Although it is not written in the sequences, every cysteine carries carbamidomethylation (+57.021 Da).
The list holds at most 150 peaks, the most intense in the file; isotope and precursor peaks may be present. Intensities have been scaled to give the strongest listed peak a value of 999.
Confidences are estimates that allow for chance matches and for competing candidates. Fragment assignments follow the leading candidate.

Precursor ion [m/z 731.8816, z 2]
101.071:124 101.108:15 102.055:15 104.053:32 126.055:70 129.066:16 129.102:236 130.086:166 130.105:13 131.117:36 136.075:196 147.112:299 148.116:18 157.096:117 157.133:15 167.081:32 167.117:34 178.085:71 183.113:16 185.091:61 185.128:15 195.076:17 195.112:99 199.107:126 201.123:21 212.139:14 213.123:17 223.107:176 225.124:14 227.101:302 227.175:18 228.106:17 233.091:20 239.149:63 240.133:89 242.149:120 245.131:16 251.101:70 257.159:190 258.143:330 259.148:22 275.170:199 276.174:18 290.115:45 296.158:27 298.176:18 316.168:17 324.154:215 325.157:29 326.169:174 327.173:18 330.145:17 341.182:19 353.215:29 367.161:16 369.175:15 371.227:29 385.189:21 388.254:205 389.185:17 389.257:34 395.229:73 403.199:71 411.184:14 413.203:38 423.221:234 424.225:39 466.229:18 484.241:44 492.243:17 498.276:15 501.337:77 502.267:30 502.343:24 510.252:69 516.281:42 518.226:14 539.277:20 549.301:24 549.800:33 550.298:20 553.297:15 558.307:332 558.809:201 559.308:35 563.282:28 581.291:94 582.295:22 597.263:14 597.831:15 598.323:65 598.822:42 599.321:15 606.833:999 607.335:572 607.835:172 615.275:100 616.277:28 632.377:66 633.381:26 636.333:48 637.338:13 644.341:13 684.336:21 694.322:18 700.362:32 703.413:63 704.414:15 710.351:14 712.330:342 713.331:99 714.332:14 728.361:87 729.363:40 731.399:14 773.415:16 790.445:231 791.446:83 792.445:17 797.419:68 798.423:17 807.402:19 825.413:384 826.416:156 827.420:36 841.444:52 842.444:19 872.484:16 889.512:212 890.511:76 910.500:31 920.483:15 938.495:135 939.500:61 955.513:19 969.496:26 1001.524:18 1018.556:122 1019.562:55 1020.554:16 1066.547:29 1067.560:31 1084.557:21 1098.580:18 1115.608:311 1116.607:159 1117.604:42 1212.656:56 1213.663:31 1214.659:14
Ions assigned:
- 147.112: y1 +K
- 275.170: y2 +Q
- 388.254: y3 +L
- 501.337: y4 +I
- 632.377: y5 +M
- 703.413: y6 +A
- 790.445: y7 +S
- 889.512: y8 +V
- 1018.556: y9 +E
- 1115.608: y10 +P
- 558.307: y10^2
- 1212.656: y11 +P
- 606.833: y11^2
- 251.101: b2 +YS
- 129.102: y1-H2O
- 130.086: y1-NH3
- 257.159: y2-H2O
- 258.143: y2-NH3
- 371.227: y3-NH3
- 773.415: y7-NH3
- 872.484: y8-NH3
- 1001.524: y9-NH3
- 1098.580: y10-NH3
- 549.301: y10-H2O^2
- 597.831: y11-H2O^2
- 598.323: y11-NH3^2
- 233.091: b2-H2O
- 330.145: b3-H2O
- 223.107: a2
- 157.096: internal-SP-CO
- 167.081: internal-SP-H2O
- 167.117: internal-PP-CO
- 185.091: internal-SP
- 195.112: internal-PP
- 199.107: internal-PE-CO
- 227.101: internal-PE
- 227.175: internal-IL
- 242.149: internal-LQ
- 245.131: internal-MI
- 290.115: internal-SAM
- 316.168: internal-AMI
- 324.154: internal-PPE
- 326.169: internal-PEV
- 389.185: internal-VSAM
- 403.199: internal-SAMI
- 411.184: internal-SPPE
- 413.203: internal-PEVS
- 423.221: internal-PPEV
- 484.241: internal-PEVSA
- 510.252: internal-PPEVS
- 581.291: internal-PPEVSA
- 615.275: internal-PEVSAM
- 101.071: immonium Q
- 101.108: immonium K
- 102.055: immonium E
- 104.053: immonium M
- 136.075: immonium Y
- 130.105: y1-H2O+i
- 148.116: y1+i
- 228.106: internal-PE+i
- 259.148: y2-NH3+i
- 276.174: y2+i
- 325.157: internal-PPE+i
- 327.173: internal-PEV+i
- 389.257: y3+i
- 424.225: internal-PPEV+i
- 502.343: y4+i
- 558.809: y10^2+i
- 559.308: y10^2+2i
- 582.295: internal-PPEVSA+i
- 598.822: y11-NH3^2+i
- 599.321: y11-NH3^2+2i
- 607.335: y11^2+i
- 607.835: y11^2+2i
- 616.277: internal-PEVSAM+i
- 633.381: y5+i
- 704.414: y6+i
- 791.446: y7+i
- 792.445: y7+2i
- 890.511: y8+i
- 1019.562: y9+i
- 1116.607: y10+i
- 1117.604: y10+2i
- 1213.663: y11+i
- 1214.659: y11+2i
Peptide: YSPPEVSAMILQK
Confidence: 99%
Competing matches: none found
Mods: none
Theoretical neutral mass: 1461.7538 Da
Share of listed intensity explained: 76%
Bond coverage: 11 of 12
From protein: Chaperone protein DnaK (dnaK, A0A0K2GDF1)
Position in protein: 110-122
Residues the ladder does not order: Y1-S2

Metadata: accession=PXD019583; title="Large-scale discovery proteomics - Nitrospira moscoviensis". The sample was obtained from Nitrospira moscoviensis. Sample details: run type: fraction series; strain: M-1; genome: NZ_CP011801.1; material: cells; medium: NOB mineral salts medium with nitrite; setting: membrane bioreactor, steady state; extract: soluble protein fraction, high pH reversed-phase fractionated; fraction: high pH fraction 5. Digest: trypsin. The instrument was Q Exactive.